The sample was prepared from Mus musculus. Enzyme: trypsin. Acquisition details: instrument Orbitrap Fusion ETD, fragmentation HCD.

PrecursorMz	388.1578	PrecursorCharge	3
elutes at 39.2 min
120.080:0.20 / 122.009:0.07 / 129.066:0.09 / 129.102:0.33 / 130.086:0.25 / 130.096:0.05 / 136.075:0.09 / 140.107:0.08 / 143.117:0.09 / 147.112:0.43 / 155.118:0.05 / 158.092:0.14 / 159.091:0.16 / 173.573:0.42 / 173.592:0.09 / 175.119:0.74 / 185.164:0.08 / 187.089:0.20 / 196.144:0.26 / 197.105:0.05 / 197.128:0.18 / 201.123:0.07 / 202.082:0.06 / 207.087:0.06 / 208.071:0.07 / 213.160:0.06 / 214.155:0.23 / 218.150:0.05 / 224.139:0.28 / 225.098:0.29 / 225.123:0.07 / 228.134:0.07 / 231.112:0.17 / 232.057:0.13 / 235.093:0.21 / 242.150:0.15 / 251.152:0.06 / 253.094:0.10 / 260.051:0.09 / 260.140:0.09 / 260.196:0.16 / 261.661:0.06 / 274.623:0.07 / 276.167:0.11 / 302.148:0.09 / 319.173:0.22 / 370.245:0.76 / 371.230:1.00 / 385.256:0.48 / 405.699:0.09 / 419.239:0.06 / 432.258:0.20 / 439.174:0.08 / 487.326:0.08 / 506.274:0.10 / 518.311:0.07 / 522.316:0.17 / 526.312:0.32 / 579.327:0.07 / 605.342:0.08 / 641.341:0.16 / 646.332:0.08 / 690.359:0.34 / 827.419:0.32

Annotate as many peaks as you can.
| m/z | ion |
|---|---|
| 175.119 | y1 +R |
| 385.256 | y3 +PI |
| 522.316 | y4 +H |
| 261.661 | y4²⁺ |
| 319.173 | y5²⁺ +D |
| 158.092 | y1-NH3 |
| 122.009 | a1 |
| 235.093 | a2 |

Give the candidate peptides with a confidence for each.
C[+45.9877]LC[+45.9877]NDHPIR, 95%